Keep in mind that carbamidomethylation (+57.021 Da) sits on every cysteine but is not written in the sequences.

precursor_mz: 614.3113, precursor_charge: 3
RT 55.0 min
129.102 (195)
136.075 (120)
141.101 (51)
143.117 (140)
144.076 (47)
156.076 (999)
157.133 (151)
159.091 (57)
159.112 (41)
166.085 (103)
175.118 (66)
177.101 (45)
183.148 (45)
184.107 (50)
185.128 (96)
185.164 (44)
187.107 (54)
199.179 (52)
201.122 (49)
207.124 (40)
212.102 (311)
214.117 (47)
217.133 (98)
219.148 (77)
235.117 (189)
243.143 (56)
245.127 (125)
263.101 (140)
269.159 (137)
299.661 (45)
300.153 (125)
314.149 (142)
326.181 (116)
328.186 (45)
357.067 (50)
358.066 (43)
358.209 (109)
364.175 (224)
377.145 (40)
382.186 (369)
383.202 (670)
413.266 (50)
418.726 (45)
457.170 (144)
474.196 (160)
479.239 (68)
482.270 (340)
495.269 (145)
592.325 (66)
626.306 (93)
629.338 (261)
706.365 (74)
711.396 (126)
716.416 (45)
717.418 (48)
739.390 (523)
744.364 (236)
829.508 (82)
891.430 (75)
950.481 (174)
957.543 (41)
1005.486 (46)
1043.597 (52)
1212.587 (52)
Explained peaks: y1 156.076, y2 269.159, y3 326.181, y4 383.202, y5 482.270, y6 629.338, y7 744.364, y8 891.430, b2 245.127, b3 382.186, b4 479.239, b5 626.306, b6 739.390, b7(2+) 418.726, b8 950.481, b10 1212.587, b3-H2O 364.175, a2 217.133, a6 711.396, int. PN-CO 184.107, int. PH-CO 207.124, int. PN 212.102, int. VGG 214.117, int. PH 235.117, int. FD 263.101, int. PFL 358.209, int. NFD 377.145, int. PNFD 474.196, int. HPFL 495.269, int. PHPFL 592.325
Peptide: FPHPFLPNFDFVGGLH
How sure: confident
Precursor error: +1.3 ppm
Intensity explained: 71%
Bond coverage: 14 of 15
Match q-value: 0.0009
Observed mass: 1839.912 Da

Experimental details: The sample: genotype: wild type; material: liver. The protease here was trypsin. Fragmentation = HCD.